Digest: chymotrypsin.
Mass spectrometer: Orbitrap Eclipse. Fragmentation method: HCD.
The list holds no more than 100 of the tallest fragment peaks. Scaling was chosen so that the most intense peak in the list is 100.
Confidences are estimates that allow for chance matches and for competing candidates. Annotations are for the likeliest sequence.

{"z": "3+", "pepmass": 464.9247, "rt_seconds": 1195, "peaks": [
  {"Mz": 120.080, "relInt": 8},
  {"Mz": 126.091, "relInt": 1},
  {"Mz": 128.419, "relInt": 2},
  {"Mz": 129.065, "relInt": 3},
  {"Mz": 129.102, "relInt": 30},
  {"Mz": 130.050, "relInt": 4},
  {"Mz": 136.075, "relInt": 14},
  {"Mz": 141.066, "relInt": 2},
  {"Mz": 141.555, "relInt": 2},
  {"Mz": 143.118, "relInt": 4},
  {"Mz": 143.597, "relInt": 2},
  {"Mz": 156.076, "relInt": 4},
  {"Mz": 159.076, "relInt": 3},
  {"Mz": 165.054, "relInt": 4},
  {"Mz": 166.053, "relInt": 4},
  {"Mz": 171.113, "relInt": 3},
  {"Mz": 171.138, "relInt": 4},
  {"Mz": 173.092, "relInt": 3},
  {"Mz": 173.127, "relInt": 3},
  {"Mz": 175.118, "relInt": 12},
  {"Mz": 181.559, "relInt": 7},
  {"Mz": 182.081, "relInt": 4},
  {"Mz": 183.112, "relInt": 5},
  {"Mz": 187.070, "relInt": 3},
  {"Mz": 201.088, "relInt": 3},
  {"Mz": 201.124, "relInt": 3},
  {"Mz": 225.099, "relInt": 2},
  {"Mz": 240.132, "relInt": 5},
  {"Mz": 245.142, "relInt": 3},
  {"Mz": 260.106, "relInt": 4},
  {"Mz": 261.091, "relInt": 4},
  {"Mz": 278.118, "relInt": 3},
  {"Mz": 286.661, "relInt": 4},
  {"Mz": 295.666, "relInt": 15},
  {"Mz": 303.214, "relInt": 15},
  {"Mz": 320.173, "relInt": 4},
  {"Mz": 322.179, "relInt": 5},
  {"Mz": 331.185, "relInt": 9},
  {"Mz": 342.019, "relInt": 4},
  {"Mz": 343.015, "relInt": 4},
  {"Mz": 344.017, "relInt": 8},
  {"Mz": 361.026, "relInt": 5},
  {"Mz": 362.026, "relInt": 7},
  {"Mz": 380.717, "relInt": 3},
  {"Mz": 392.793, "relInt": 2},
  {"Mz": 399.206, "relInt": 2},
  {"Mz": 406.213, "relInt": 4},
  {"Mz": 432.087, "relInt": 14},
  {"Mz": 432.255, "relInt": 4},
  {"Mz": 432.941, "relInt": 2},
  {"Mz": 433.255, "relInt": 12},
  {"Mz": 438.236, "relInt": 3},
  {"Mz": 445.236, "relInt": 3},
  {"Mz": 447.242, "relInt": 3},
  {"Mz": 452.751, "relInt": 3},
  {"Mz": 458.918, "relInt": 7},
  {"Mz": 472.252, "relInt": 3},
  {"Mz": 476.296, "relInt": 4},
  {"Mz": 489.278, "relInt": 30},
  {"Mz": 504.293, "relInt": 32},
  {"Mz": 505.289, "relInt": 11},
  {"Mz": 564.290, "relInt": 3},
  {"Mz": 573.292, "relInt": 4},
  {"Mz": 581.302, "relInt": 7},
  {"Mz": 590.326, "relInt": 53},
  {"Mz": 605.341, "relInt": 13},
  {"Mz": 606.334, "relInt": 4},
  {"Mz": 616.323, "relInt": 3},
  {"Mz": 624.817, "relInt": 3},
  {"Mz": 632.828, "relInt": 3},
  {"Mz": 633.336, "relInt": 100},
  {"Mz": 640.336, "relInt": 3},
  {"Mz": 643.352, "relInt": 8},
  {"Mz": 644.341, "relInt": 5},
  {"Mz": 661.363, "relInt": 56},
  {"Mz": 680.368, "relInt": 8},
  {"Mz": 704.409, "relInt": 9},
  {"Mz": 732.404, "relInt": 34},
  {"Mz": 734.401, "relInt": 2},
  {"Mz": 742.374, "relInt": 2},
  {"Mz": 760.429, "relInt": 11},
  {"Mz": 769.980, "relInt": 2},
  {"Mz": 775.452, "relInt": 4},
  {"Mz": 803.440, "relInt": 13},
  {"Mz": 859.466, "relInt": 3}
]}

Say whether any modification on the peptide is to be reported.
No, nothing to report.

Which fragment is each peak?
175.118  y1
303.214  y2
432.255  y3
489.278  y4
245.142  y4++
590.326  y5
295.666  y5++
661.363  y6
331.185  y6++
760.429  y7
380.717  y7++
445.236  y8++
320.173  b2
433.255  b3
504.293  b4
633.336  b5
732.404  b6
803.440  b7
452.751  b8++
143.597  y2-NH3++
472.252  y4-NH3
573.292  y5-NH3
286.661  y5-H2O++
643.352  y6-H2O
644.341  y6-NH3
322.179  y6-H2O++
476.296  a4
605.341  a5
704.409  a6
458.918  p-H2O+++
141.066  internal-TG-H2O
143.118  internal-VA-CO
159.076  internal-TG
171.113  internal-VA
173.092  internal-AT
187.070  internal-GE
201.088  internal-AE
136.075  imm(Y)

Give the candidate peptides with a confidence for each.
RYLAEVATGEKR
Probability correct: 0.99
Other possibilities: none

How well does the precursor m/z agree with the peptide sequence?
The theoretical m/z is 464.9246, which gives an error of +0.1 ppm.

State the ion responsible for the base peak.
m/z 633.336 is assigned as b5, that is, the first 5 residues (RYLAE), charge 1+.

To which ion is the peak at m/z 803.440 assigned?
The ion b7 gives the peak at m/z 803.440; it corresponds to the first 7 residues (RYLAEVA), charge 1+.